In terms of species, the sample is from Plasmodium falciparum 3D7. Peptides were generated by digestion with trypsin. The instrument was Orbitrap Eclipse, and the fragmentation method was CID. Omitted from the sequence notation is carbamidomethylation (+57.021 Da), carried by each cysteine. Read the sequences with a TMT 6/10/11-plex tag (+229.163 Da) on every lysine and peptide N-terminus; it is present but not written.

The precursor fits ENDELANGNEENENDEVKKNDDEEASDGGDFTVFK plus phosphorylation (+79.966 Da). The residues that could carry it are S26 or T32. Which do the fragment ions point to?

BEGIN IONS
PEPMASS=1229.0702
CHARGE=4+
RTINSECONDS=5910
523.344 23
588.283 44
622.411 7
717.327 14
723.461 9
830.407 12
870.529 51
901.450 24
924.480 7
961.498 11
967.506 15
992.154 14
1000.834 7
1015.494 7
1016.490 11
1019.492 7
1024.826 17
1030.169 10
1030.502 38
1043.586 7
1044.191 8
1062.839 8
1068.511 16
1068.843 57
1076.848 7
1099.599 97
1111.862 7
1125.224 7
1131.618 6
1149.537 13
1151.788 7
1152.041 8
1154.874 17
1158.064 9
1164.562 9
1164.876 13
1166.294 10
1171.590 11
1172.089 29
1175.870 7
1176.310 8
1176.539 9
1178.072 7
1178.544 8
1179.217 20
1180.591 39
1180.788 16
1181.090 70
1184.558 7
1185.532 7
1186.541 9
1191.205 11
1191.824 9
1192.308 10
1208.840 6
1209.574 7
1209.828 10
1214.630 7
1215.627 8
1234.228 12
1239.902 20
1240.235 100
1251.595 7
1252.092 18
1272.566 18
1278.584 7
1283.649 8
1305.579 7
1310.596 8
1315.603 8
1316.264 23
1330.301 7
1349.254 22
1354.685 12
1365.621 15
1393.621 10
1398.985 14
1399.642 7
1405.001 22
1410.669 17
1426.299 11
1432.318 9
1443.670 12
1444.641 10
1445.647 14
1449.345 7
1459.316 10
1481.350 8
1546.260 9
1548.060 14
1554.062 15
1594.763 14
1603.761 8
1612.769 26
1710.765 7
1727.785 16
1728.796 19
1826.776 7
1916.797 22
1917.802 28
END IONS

When tested against y4 at 723.461, y5 at 870.529 and y8 at 1099.599, the placement at S26 holds and the placement at T32 does not. Site: S26. Peptide: ENDELANGNEENENDEVKKNDDEEAS[+79.9663]DGGDFTVFK.

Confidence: 0.99
Annotated peaks: 523.344 = y2 | 588.283 = b3 | 622.411 = y3 | 717.327 = b4 | 723.461 = y4 | 830.407 = b5 | 870.529 = y5 | 901.450 = b6 | 1015.494 = b7 | 1030.169 = b21+++ | 1068.511 = b22+++ | 1068.843 = b22+++ iso1 | 1099.599 = y8 | 1186.541 = b9 | 1214.630 = y9 | 1215.627 = y9 iso1 | 1251.595 = b18++ | 1252.092 = b18++ iso1 | 1283.649 = y10-H3PO4 | 1315.603 = b10 | 1354.685 = y11-H3PO4 | 1399.642 = y31+++ | 1444.641 = b11 | 1445.647 = b11 iso1 | 1612.769 = y13-H3PO4 | 1710.765 = y13 | 1727.785 = y14-H3PO4 | 1728.796 = y14-H3PO4 iso1 | 1916.797 = b15 | 1917.802 = b15 iso1